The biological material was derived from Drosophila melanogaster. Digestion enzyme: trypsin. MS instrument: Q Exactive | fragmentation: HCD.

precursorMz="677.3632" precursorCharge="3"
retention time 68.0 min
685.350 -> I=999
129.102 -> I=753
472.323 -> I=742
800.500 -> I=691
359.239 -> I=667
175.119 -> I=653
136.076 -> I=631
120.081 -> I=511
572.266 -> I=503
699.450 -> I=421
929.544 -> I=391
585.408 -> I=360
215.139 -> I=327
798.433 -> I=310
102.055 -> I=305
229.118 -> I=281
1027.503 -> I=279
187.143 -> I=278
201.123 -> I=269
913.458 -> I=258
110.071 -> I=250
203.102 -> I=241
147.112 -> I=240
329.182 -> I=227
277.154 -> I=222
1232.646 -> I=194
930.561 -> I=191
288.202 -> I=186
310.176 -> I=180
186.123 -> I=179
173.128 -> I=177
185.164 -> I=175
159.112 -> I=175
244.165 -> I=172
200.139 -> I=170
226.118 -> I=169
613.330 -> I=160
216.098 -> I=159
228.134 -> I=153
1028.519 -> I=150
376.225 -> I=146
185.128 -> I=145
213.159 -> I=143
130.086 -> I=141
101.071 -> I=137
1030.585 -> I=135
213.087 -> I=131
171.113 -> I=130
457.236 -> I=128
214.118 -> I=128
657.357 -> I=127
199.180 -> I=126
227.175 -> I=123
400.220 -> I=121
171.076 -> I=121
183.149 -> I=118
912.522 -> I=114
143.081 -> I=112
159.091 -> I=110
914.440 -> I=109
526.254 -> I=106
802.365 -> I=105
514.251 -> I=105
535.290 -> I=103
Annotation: 175.119 y1, 288.202 y2, 359.239 y3, 472.323 y4, 585.408 y5, 699.450 y6, 800.500 y7, 929.544 y8, 1030.585 y9, 1232.646 y11, 200.139 b2, 329.182 b3, 400.220 b4, 457.236 b5, 572.266 b6, 685.350 b7, 798.433 b8, 913.458 b9, 912.522 y8-NH3, 657.357 a7, 185.128 IA internal, 199.180 II-CO internal, 201.123 DI-CO internal, 216.098 TN internal, 227.175 II internal, 228.134 NL internal, 229.118 DI internal, 102.055 imm E
Rank 1: KAEAGDIIDSTETNLIALR 0.99
Explained intensity: 55%; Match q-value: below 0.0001; Source protein: Pre-mRNA-splicing factor CWC22 homolog (ncm, Q9VJ87); Residues: 694-712; Observed mass: 2029.068 Da; Residues the ladder does not order: K1-A2